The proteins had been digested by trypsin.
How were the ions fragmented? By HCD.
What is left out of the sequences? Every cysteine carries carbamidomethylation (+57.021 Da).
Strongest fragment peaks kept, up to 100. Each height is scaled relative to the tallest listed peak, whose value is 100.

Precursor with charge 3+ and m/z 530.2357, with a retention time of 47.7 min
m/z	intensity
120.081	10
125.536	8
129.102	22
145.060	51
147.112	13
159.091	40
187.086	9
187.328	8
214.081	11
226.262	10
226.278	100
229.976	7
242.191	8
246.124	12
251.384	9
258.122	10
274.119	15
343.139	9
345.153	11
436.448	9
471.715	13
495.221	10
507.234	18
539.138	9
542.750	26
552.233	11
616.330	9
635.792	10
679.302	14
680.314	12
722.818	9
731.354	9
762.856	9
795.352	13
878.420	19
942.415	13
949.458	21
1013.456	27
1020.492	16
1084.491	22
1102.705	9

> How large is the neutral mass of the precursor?
With 1.00728 as the proton mass, (m/z − 1.00728) × 3 = 1587.685 Da.

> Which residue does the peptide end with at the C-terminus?
K, lysine.

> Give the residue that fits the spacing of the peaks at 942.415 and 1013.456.
With a residue mass of 71.037, alanine (A) matches the gap of 71.041.

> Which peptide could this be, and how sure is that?
SGSSWAAFDKM[+15.9949]EEK
How sure: 99%

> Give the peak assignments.
120.081 = immonium F, 129.102 = y1-H2O, 145.060 = b2, 147.112 = y1, 159.091 = immonium W, 214.081 = b3-H2O, 246.124 = internal SW-CO, 258.122 = internal WA, 274.119 = internal SW, 345.153 = internal SWA, 471.715 = y7++, 507.234 = y8++, 542.750 = y9++, 552.233 = y4, 616.330 = y5-CH4SO, 635.792 = y10++, 679.302 = y11++, 722.818 = y12++, 731.354 = y6-CH4SO, 795.352 = y6, 878.420 = y7-CH4SO, 942.415 = y7, 949.458 = y8-CH4SO, 1013.456 = y8, 1020.492 = y9-CH4SO, 1084.491 = y9